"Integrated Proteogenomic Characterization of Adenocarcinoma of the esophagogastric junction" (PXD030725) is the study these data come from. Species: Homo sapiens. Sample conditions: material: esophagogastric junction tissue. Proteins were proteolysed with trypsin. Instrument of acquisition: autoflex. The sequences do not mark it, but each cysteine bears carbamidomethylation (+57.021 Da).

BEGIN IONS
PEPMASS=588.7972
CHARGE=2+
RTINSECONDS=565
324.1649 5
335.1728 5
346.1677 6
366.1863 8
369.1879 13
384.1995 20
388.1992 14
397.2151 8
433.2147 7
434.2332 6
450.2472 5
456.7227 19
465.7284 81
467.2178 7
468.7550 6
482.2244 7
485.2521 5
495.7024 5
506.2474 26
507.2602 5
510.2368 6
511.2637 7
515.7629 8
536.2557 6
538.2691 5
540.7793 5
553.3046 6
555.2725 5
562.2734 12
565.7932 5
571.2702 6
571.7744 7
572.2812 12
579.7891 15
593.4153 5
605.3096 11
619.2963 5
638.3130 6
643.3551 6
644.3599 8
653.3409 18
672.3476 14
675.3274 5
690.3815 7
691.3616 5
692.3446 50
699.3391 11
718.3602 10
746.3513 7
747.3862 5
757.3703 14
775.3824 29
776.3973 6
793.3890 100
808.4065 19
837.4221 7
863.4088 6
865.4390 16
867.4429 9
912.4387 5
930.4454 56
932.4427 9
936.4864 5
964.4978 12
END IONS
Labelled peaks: 324.16 (SVH internal), 366.19 (b3-H2O), 369.19 (y4), 384.20 (b3), 388.20 (y8-H2O 2+), 433.21 (b8 2+), 456.72 (y9-H2O 2+), 465.73 (y9 2+), 485.25 (b4), 506.25 (y5), 511.26 (b10 2+), 572.28 (b5), 579.79 (parent-H2O 2+), 605.31 (y6), 653.34 (b6-H2O), 692.34 (y7), 775.38 (y8-H2O), 793.39 (y8), 808.41 (b7), 865.44 (b8), 912.44 (y9-H2O), 930.45 (y9), 964.50 (b9)
Rank 1: FVHTSVHGVGH, firm, 99%
PTMs: none
Precursor error: -3.2 ppm
Matched intensity: 66%
Bond coverage: 9 of 10
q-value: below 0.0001
Protein: Phosphopentomutase (PGM2, Q96G03)
Organism: Homo sapiens
Peptide ends: one end was not made by the enzyme